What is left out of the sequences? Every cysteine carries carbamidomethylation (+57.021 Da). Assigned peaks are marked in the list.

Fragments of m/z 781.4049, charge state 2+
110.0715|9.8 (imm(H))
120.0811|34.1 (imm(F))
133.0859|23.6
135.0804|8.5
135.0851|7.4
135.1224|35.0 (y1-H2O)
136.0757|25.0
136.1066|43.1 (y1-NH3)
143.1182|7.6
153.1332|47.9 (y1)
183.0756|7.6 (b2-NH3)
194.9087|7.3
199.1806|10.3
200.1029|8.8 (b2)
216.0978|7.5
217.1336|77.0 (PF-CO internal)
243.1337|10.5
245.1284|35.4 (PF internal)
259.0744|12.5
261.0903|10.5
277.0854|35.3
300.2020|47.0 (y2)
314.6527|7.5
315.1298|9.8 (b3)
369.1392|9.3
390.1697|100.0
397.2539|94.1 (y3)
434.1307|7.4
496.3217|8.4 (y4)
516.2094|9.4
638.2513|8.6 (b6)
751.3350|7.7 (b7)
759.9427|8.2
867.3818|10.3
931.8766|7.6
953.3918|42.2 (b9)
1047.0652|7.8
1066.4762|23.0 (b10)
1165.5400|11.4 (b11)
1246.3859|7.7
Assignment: AQDEGHLSDIVPFK[+6.0201] (prob. 0.99)
Chemical formula: C63[13C]6H106N18O23; Precursor error: +4.7 ppm; Matched intensity: 62%; From protein: Trifunctional enzyme subunit beta, mitochondrial (Hadhb, Q99JY0); Protein positions: 256-269; Organism: Mus musculus; Measured neutral mass: 1560.795 Da

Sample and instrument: Taxonomy: Mus musculus. The sample: treatment: germ-free. Proteolytic enzyme: trypsin. The spectra were recorded with HCD fragmentation.